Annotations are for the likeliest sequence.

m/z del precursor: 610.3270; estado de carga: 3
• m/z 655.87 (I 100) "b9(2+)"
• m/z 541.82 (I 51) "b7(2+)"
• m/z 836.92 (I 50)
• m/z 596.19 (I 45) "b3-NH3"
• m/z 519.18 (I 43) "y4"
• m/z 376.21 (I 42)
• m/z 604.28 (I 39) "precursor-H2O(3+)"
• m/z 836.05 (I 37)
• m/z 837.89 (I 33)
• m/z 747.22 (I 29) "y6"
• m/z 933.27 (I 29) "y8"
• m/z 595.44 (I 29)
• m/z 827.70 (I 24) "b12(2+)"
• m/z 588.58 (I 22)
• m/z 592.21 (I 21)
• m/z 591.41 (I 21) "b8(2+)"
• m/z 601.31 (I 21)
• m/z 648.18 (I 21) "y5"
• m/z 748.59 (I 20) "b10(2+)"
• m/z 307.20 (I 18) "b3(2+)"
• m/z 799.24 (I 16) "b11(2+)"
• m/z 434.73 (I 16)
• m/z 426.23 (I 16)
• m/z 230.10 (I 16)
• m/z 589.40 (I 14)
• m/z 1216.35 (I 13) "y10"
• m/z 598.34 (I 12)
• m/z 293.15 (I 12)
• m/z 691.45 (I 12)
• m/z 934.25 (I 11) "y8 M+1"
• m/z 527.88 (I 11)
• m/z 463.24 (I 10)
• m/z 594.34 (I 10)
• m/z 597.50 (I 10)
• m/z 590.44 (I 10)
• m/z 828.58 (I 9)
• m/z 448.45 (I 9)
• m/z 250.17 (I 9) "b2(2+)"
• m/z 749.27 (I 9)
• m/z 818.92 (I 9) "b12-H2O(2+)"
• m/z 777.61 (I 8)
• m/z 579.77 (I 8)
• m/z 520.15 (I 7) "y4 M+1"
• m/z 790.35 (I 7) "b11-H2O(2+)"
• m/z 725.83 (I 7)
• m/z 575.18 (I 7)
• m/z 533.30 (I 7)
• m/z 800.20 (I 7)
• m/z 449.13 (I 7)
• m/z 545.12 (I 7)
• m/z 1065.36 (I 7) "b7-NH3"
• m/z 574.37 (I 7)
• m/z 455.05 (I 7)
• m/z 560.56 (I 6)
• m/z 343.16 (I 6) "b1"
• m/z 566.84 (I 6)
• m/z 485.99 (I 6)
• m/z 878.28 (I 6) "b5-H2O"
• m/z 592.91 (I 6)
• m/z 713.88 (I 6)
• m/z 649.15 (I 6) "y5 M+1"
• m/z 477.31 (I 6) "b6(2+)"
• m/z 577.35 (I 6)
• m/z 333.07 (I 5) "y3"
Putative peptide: (tmt)-IRNPWGEVEWTGR
Confidence: 0.99
Modifications: a TMT 6/10/11-plex tag on the N-terminus
Elemental formula: C80[13C]4H126N23[15N]O22
Calculated mass: 1827.9583 Da
Matched intensity: 50%
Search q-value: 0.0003
Protein: Calpain-2 catalytic subunit (CAPN2, P17655)
Species: Homo sapiens
Measured neutral mass: 1827.959 Da

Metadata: Origin (species): Homo sapiens. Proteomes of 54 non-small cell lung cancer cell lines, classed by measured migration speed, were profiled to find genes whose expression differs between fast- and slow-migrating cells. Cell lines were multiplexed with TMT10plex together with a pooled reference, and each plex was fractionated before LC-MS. Protease: trypsin. Fragment spectra were generated by CID and measured on Orbitrap Fusion Lumos. Fragment m/z values are accurate only to about 0.5.